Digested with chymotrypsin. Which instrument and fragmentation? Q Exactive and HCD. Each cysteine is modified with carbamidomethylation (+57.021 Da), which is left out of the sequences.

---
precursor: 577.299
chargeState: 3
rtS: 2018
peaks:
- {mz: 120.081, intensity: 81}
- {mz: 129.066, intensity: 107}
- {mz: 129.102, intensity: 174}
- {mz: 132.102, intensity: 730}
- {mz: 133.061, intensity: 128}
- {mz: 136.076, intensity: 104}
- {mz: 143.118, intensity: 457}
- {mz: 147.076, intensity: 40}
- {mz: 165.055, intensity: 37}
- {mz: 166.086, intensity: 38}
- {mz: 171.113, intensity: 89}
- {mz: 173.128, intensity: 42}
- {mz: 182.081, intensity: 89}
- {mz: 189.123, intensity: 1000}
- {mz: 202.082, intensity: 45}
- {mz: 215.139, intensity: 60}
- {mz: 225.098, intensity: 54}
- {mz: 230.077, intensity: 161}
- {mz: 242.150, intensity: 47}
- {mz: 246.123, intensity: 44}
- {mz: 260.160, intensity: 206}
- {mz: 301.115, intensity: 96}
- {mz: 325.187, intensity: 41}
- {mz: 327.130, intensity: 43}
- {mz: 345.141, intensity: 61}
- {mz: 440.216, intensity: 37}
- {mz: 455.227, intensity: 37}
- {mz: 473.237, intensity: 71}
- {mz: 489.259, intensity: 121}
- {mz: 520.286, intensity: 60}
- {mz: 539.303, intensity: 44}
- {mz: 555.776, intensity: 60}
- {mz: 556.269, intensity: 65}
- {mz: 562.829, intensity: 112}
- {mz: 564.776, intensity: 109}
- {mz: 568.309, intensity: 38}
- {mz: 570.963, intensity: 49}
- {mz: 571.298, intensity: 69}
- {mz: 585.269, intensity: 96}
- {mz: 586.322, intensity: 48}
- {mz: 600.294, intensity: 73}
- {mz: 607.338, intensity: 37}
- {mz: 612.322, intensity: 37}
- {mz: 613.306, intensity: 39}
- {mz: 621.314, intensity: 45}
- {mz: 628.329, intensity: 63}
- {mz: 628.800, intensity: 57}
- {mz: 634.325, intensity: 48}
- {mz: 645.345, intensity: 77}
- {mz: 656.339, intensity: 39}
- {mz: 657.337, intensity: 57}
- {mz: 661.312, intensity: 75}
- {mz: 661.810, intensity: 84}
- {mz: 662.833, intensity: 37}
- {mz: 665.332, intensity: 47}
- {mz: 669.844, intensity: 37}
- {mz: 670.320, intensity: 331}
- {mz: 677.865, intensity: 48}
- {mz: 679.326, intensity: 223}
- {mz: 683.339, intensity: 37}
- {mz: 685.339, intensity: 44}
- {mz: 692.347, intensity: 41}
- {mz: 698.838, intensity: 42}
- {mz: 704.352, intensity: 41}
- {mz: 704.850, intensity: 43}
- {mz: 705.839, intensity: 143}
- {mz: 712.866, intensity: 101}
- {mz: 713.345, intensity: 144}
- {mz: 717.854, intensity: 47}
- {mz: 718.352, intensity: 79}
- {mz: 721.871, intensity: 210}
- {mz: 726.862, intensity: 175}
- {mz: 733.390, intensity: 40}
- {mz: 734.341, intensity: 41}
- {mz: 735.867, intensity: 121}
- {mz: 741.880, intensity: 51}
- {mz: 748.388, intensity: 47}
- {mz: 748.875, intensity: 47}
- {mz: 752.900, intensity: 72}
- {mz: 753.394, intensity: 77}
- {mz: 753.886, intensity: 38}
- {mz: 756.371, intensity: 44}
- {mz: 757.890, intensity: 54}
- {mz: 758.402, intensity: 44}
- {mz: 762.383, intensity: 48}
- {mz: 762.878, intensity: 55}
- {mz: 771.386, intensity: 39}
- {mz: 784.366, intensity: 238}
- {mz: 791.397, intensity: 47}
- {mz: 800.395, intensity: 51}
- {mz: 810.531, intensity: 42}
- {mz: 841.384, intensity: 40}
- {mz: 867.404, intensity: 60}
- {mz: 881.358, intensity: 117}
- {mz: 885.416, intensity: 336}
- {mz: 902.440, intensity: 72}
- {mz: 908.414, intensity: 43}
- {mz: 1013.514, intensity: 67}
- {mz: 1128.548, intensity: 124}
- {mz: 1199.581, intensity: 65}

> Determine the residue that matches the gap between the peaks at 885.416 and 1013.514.
The peaks are 128.098 apart, matching lysine (K) with residue mass 128.095.

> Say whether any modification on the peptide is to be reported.
The answer is no.

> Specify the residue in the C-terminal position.
L/I, leucine or isoleucine.

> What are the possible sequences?
NDAQRQATKDAGTIAGL
Assignment confidence: firm

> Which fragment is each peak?
132.102 is y1 | 189.123 is y2 | 260.160 is y3 | 230.077 is b2 | 301.115 is b3 | 585.269 is b5 | 784.366 is b7 | 885.416 is b8 | 1013.514 is b9 | 1128.548 is b10 | 564.776 is b10^2 | 1199.581 is b11 | 600.294 is b11^2 | 628.800 is b12^2 | 679.326 is b13^2 | 735.867 is b14^2 | 771.386 is b15^2 | 171.113 is y2-H2O | 242.150 is y3-H2O | 867.404 is b8-H2O | 555.776 is b10-H2O^2 | 670.320 is b13-H2O^2 | 726.862 is b14-H2O^2 | 762.383 is b15-H2O^2 | 762.878 is b15-NH3^2 | 202.082 is a2 | 756.371 is a7 | 571.298 is precursor-H2O^3 | 129.066 is AG internal | 215.139 is TI internal | 345.141 is DAGT internal

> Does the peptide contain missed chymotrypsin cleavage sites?
None were missed.

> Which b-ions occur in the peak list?
b2, b3, b5, b7, b8, b9, b10, b11, b12, b13, b14 and b15.

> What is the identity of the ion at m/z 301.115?
The identity of the m/z 301.115 peak is b3: the first 3 residues (NDA), charge 1+.